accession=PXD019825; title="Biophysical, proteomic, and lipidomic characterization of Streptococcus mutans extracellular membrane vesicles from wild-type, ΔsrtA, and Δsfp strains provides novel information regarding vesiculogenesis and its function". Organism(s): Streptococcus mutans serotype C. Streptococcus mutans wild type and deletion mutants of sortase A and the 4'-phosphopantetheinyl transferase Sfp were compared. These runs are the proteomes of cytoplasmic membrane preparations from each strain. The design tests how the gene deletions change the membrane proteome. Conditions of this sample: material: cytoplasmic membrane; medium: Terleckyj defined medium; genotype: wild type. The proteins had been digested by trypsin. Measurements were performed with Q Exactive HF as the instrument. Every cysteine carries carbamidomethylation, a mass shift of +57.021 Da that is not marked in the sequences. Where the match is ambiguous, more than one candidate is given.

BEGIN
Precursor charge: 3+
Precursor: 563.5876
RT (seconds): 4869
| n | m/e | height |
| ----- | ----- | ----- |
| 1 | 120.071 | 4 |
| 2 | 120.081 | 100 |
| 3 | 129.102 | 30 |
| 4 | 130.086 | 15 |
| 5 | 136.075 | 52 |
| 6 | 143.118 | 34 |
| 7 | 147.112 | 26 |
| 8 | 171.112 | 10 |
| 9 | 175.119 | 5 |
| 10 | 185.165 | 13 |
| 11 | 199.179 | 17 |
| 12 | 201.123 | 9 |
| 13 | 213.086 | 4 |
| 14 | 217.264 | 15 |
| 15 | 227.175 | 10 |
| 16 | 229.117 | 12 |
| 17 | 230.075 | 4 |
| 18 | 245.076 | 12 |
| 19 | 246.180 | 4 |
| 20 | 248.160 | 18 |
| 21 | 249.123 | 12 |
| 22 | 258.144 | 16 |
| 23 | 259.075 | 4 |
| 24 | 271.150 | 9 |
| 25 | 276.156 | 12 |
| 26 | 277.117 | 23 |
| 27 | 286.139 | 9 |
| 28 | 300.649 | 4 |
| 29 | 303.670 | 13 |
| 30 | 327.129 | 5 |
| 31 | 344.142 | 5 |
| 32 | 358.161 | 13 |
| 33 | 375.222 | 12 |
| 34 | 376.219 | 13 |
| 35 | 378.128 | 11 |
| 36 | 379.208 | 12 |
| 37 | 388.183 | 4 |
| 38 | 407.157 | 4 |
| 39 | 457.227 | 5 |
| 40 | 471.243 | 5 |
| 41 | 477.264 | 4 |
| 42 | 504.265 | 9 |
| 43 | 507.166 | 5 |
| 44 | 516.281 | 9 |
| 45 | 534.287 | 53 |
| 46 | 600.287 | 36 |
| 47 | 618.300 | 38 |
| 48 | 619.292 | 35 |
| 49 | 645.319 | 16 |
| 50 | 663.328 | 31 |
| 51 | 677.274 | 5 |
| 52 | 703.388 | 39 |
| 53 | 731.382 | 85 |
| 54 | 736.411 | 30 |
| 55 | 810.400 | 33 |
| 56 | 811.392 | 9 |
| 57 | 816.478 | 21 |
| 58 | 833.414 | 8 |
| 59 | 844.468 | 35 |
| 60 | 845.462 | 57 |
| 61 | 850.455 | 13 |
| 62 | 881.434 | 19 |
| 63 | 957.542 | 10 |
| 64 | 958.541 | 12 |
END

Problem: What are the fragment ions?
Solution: y(1) +K 147.112, y(2) +T 248.160, y(4) +GA 376.219, y(5) +T 477.264, y(6) +G 534.287, y(7) +E 663.328, y(8) +F 810.400, y(9) +A 881.434, b(2) +AV 171.112, b(3) +D 286.139, b(6) +DFE 677.274, y(1)-18 129.102, y(1)-17 130.086, y(6)-18 516.281, y(7)-18 645.319, a(2) 143.118, a(3) 258.144, int DDF 378.128, F immonium 120.081

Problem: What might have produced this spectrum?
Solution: AVDDFEMAFEGTGATK
Confidence in the match: 99%
Likely co-fragmented peptide: RNPYSLILLDEVEK (3+, m/z 563.65): b(2) 271.150, y(2) 276.156, y(3) 375.222, y(4) 504.265, b(5) 618.300, y(5) 619.292, b(6) 731.382, b(7) 844.468, y(7) 845.462, y(8) 958.541